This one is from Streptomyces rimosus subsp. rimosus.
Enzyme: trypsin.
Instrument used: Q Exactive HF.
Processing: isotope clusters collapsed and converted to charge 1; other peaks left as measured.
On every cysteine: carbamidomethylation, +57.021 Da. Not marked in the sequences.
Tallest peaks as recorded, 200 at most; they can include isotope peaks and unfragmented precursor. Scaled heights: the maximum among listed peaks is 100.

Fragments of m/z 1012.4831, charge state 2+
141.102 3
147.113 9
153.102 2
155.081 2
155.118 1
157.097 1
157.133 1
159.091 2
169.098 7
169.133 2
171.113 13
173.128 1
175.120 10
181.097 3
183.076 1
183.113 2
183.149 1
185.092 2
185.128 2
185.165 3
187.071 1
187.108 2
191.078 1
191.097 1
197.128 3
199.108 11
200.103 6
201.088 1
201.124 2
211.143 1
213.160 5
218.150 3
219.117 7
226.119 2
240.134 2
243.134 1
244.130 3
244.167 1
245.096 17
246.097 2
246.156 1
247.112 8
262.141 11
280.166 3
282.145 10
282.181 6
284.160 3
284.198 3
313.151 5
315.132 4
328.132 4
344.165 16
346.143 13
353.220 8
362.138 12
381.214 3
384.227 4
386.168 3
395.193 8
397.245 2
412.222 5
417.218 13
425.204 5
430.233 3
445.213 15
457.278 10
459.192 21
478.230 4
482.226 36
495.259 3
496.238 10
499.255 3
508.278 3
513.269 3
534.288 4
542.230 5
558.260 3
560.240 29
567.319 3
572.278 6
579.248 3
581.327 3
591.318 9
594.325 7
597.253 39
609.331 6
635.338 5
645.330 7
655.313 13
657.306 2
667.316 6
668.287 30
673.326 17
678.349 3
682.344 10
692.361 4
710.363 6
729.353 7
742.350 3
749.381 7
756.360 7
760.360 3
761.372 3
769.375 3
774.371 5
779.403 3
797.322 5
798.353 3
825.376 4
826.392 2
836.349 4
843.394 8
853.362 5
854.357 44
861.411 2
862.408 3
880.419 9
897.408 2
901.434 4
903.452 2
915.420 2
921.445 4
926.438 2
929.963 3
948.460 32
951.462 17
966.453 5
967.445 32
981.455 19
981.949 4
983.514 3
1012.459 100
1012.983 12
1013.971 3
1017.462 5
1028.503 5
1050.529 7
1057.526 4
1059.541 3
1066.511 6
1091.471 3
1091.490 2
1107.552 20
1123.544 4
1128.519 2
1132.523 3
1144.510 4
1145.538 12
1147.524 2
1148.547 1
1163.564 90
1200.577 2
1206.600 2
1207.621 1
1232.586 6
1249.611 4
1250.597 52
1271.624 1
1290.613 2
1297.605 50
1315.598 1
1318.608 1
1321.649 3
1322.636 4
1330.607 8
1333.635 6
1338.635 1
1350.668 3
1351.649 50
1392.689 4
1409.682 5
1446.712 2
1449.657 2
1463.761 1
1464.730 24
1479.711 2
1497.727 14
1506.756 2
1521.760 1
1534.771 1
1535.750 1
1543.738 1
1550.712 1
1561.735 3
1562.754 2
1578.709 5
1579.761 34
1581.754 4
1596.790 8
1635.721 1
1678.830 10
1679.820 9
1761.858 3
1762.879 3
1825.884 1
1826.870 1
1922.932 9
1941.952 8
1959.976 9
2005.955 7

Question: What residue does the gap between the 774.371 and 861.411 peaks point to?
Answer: The gap comes to 87.040. The residue that fits is serine (S), residue mass 87.032.

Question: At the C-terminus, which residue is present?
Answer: Lysine [K].

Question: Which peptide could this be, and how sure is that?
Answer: TPM(ox)VDLTSPVLGEAN(deam)GYDK (99%)

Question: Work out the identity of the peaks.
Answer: y11 at 1163.564, y12 at 1250.597, y13 at 1351.649, y8 at 854.357, y5 at 597.253, y4 at 482.226, y15 at 1579.761, y9 at 967.445, y6 at 668.287, b5 at 560.240, y14 at 1464.730, int(PM(ox)VD) at 459.192, b6 at 673.326, int(PM(ox)) at 245.096, int(PM(ox)V) at 344.165, b4 at 445.213, b3 at 346.143, a2 at 171.113, a4 at 417.218, b6-H2O at 655.313, int(M(ox)VD) at 362.138, y11-H2O at 1145.538, y2 at 262.141, b2 at 199.108, b3-CH4SO at 282.145, y16 at 1678.830, y18 at 1922.932, y16 M+1 at 1679.820, y1 at 147.113, b8-H2O at 843.394, int(M(ox)V) at 247.112, int(M(ox)V-CO) at 219.117, b7-H2O at 756.360, a6 at 645.330, y10 at 1066.511, int(PM(ox)VDL) at 572.278, y12-H2O at 1232.586, y13-H2O^2 at 667.316, y13-H2O at 1333.635, b6-CH4SO at 609.331, int(VL) at 213.160, y3 at 425.204, b7 at 774.371, b5-H2O at 542.230, b16-H2O at 1581.754, b10 at 1057.526, y8-H2O at 836.349, b3-H2O at 328.132, y2-H2O at 244.130, b2-H2O at 181.097, y17-CH4SO at 1761.858, int(PVLGEA) at 567.319, int(VL-CO) at 185.165, int(SPV) at 284.160, b4-CH4SO at 381.214, int(PV) at 197.128, y5-H2O at 579.248, y15-H2O at 1561.735, int(SPVL) at 397.245, b8 at 861.411, y14-H2O at 1446.712, int(PV-CO) at 169.133, int(PM(ox)) M+1 at 246.097, int(SP) at 185.092, int(GE) at 187.071, int(EA) at 201.088, int(SP-CO) at 157.097, int(EA-H2O) at 183.076

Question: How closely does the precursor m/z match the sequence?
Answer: The deviation from the calculated m/z of 1012.4801 is +3.0 ppm.

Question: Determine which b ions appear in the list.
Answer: b2, b3, b4, b5, b6, b7, b8 and b10.

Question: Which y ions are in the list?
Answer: y1, y2, y3, y4, y5, y6, y8, y9, y10, y11, y12, y13, y14, y15, y16 and y18.